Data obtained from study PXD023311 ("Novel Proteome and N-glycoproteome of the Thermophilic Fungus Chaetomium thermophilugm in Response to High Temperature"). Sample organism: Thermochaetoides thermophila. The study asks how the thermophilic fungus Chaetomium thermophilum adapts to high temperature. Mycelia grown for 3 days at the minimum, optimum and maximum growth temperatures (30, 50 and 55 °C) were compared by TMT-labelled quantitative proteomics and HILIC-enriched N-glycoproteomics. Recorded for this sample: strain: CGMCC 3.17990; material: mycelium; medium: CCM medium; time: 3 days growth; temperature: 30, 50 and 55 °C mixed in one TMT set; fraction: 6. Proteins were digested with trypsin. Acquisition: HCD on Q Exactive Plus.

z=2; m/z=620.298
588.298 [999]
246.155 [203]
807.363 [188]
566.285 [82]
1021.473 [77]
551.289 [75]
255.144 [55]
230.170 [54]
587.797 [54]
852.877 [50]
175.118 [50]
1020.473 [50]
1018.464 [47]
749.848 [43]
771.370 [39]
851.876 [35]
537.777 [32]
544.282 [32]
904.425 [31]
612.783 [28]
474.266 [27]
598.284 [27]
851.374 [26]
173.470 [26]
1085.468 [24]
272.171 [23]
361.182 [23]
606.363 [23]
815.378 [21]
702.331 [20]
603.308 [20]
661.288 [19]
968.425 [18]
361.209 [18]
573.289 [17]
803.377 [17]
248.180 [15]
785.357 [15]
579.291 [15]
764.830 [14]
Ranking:
* [+229.1629]-MM[+15.9949]EETTPR (80%)
* [+229.1629]-M[+15.9949]MEETTPR (5%)
The site of the modification is ambiguous.
Taxon: Chaetomium thermophilum
Matched peaks for the leading candidate: 175.118 y1; 230.170 whole tag; 255.144 y2-NH3; 272.171 y2; 361.209 b1; 474.266 y4; 573.289 b3-CH4SO; 588.298 p-CH4SO^2; 603.308 y5; 702.331 b4-CH4SO; 803.377 b5-CH4SO; 904.425 b6-CH4SO; 968.425 b6